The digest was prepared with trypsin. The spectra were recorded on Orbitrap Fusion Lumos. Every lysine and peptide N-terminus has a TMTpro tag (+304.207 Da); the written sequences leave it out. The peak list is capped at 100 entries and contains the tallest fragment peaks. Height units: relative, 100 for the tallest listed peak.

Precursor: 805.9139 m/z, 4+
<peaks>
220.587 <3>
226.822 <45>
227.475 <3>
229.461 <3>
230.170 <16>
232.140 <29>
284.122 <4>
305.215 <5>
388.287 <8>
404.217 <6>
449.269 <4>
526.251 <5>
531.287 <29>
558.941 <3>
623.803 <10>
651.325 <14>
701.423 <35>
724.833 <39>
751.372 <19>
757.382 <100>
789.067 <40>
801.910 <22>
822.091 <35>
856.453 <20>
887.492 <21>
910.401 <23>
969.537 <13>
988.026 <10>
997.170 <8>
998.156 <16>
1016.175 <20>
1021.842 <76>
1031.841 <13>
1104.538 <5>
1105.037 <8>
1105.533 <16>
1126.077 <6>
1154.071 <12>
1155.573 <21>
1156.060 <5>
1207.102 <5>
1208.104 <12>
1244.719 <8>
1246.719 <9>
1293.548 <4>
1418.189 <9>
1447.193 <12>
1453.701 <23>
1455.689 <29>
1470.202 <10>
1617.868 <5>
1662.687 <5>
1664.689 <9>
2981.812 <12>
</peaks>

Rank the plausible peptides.
GSSDRYFQ(deam)SDNAADKLVPEGIEGR (95%)

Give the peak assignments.
y2 at 232.14 | internal-PEG at 284.12 | intact tag at 305.22 | b5^2 at 404.22 | b2 at 449.27 | internal-PEGIE at 526.25 | y5 at 531.29 | b8^2 at 623.80 | b4 at 651.33 | y10^2 at 701.42 | b10^2 at 724.83 | b15^3 at 751.37 | y7 at 757.38 | b16^3 at 789.07 | b17^3 at 822.09 | y8 at 856.45 | b14^2 at 910.40 | y9 at 969.54 | y16^2 at 988.03 | b22^3 at 997.17 | b23^3 at 1016.18 | y18^2 at 1126.08

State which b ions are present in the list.
b2, b4, b5, b8, b10, b14, b15, b16, b17, b22 and b23.

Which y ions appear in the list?
y2, y5, y7, y8, y9, y10, y16 and y18.

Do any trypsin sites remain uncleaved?
The peptide has 2, after R5 and K15.